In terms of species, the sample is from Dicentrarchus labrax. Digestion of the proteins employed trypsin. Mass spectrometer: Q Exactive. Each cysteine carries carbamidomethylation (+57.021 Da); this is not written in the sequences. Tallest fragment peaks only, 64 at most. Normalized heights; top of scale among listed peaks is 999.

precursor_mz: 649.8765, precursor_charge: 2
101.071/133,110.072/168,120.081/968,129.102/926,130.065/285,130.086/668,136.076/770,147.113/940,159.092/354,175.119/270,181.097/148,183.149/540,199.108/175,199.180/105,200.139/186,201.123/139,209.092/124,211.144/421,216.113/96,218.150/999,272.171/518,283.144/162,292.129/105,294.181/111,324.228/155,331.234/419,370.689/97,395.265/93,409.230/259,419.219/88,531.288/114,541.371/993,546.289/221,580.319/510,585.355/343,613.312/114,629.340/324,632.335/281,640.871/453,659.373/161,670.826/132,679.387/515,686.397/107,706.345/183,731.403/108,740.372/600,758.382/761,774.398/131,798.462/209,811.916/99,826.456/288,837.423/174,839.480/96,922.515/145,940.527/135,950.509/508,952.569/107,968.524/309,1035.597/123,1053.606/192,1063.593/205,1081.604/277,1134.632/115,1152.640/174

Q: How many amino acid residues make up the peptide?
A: Number of residues: 11.

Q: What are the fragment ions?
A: 147.113 = y1, 218.150 = y2, 331.234 = y3, 541.371 = y5, 585.355 = y10^2, 758.382 = b6, 968.524 = b8, 1081.604 = b9, 1152.640 = b10, 129.102 = y1-18, 130.086 = y1-17, 200.139 = y2-18, 201.123 = y2-17, 209.092 = b2-18, 740.372 = b6-18, 370.689 = b6-18^2, 837.423 = b7-18, 419.219 = b7-18^2, 950.509 = b8-18, 1063.593 = b9-18, 1134.632 = b10-18, 199.108 = a2, 940.527 = a8, 1053.606 = a9, 640.871 = p-18^2, 183.149 = int. PL-28, 211.144 = int. PL, 324.228 = int. PLL, 395.265 = int. PLLA, 629.340 = int. PLFRD, 120.081 = immonium F

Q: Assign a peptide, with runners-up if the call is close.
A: EPLFRDPLLAK
How sure: high, 99%

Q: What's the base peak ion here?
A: It is y2 at m/z 218.150: the last 2 residues (AK), charge 1+.

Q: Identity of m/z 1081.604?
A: m/z 1081.604 = b9; the first 9 residues (EPLFRDPLL), charge 1+.